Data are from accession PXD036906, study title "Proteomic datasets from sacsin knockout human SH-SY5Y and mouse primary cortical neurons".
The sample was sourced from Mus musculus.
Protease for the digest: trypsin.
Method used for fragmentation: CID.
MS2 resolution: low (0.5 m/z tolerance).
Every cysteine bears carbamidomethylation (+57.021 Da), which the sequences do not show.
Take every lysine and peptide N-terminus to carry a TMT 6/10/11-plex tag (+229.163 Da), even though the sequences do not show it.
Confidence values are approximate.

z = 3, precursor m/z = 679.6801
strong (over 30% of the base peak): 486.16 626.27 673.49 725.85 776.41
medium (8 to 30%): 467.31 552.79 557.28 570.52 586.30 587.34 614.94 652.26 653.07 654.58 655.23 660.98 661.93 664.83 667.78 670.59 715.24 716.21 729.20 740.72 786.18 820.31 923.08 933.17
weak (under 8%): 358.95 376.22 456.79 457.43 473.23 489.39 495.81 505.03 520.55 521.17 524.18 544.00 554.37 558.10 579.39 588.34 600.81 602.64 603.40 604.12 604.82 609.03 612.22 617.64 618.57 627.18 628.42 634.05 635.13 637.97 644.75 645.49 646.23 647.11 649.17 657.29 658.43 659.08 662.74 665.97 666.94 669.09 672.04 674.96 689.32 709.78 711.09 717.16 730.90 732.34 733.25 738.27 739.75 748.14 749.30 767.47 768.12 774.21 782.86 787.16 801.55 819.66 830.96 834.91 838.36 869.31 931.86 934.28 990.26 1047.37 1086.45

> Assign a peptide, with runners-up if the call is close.
ASSDVMLNGFGGDAPTLR
Probability: 0.99
Competing matches: -

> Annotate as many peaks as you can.
* 776.41 = b14 2+
* 486.16 = y4
* 673.49 = precursor-H2O 3+
* 626.27 = b10 2+
* 552.79 = y11 2+ or b9 2+
* 786.18 = y8
* 467.31 = y9 2+
* 654.58 = b11 2+
* 729.20 = y7
* 715.24 = y14-H2O 2+
* 923.08 = b17-H2O 2+
* 933.17 = y9 or b7
* 557.28 = y5
* 820.31 = b6
* 740.72 = b13 2+
* 689.32 = b5
* 787.16 = y8 isotope
* 1047.37 = b8
* 558.10 = y5 isotope
* 990.26 = y10

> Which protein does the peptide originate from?
Ankyrin-2 (Ank2, Q8C8R3), residues 1209 to 1226.